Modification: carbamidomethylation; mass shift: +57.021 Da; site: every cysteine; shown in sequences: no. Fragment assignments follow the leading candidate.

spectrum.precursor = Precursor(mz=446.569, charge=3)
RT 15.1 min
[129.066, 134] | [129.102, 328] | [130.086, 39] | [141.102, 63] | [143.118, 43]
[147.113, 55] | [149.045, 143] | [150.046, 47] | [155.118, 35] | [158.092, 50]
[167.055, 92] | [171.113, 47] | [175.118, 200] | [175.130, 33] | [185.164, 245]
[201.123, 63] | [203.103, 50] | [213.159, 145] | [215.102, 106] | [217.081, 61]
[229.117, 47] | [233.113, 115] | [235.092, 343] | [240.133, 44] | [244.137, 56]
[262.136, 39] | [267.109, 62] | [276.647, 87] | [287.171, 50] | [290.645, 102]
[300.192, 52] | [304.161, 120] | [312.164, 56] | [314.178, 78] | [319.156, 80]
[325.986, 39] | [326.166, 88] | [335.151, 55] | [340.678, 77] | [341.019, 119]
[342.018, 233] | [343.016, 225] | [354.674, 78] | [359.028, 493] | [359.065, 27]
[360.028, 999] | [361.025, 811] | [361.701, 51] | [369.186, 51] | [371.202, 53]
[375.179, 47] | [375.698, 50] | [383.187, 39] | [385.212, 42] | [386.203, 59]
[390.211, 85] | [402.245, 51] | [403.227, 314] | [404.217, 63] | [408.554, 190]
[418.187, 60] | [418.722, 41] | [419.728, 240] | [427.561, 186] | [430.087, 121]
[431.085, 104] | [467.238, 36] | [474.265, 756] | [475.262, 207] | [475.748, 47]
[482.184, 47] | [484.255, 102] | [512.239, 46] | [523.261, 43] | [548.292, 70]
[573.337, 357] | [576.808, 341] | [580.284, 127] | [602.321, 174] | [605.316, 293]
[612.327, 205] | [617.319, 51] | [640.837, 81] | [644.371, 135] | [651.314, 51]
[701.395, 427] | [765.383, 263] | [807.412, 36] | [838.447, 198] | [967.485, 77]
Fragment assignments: 175.118: y1 +R | 304.161: y2 +E | 403.227: y3 +V | 474.265: y4 +A | 573.337: y5 +V | 287.171: y5^2 | 644.371: y6 +A | 701.395: y7 +G | 838.447: y8 +H | 419.728: y8^2 | 967.485: y9 +E | 484.255: y9^2 | 605.316: y10^2 +K[GG] | 640.837: y11^2 +A | 427.561: y11^3 | 129.066: b2 +GA | 371.202: b3 +K[GG] | 319.156: b5^2 +EH | 383.187: b7^2 +GA | 158.092: y1-17 | 385.212: y3-18 | 386.203: y3-17 | 314.178: y6-17^2 | 580.284: int AK[GG]EH
Leading candidate: GAK[GG]EHGAVAVER
Match probability: 0.99
Other contenders: none
Mods: a diglycine remnant of ubiquitin on K3; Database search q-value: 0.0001; From protein: NSFL1 cofactor p47 (Nsfl1c, Q9CZ44); Location: 125-136; Organism: Mus musculus; Observed mass: 1336.685 Da

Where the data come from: The origin of the sample is Mus musculus. Conditions of this sample: material: tibialis anterior muscle (pooled); extract: diGly (K-ε-GG) ubiquitin remnant peptide enrichment. The peptides come from proteins digested with trypsin. Mass spectrometer: Orbitrap Fusion Lumos. Fragmentation method: HCD.